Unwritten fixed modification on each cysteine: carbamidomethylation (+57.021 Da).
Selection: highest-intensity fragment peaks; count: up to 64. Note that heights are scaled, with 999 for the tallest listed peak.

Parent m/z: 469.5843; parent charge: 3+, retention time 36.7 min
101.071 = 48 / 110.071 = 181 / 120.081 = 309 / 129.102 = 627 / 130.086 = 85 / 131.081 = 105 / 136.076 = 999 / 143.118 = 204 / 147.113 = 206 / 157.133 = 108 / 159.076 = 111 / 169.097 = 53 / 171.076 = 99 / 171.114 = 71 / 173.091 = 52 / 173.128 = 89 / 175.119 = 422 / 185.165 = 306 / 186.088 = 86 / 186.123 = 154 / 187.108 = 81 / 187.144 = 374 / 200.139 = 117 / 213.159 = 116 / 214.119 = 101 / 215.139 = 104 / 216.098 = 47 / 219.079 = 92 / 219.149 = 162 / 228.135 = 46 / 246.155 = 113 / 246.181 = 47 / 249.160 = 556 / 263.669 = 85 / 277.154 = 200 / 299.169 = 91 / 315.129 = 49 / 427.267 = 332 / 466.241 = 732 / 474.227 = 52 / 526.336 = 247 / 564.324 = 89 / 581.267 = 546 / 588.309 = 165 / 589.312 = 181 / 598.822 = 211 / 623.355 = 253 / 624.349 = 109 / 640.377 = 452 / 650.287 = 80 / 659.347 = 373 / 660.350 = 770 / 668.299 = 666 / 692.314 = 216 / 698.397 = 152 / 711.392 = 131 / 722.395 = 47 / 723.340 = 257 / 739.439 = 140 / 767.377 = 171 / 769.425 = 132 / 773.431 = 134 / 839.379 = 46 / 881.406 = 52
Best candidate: KGQIVNVSDGYAR, very high
Modified residues: none; Monoisotopic mass: 1405.7314 Da; Explained intensity: 47%; Cleavages seen: 9 of 12; Precursor neutral mass: 1405.731 Da; Order not fixed by the main ion series: K1-G2, Q3-I4, G10-Y11
Peaks accounted for: [(101.071, "immonium Q"), (136.076, "immonium Y"), (169.097, "b2-NH3"), (175.119, "y1"), (185.165, "internal IV-CO"), (186.088, "internal GQ"), (186.123, "b2"), (187.108, "internal VS"), (213.159, "internal IV"), (214.119, "internal VN"), (246.155, "y2"), (263.669, "b5++"), (299.169, "internal GQI"), (427.267, "b4"), (466.241, "y4"), (526.336, "b5"), (581.267, "y5"), (623.355, "b6-NH3"), (640.377, "b6"), (650.287, "y6-H2O"), (668.299, "y6"), (739.439, "b7"), (767.377, "y7"), (881.406, "y8")]

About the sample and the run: Peptides were produced with trypsin as the protease.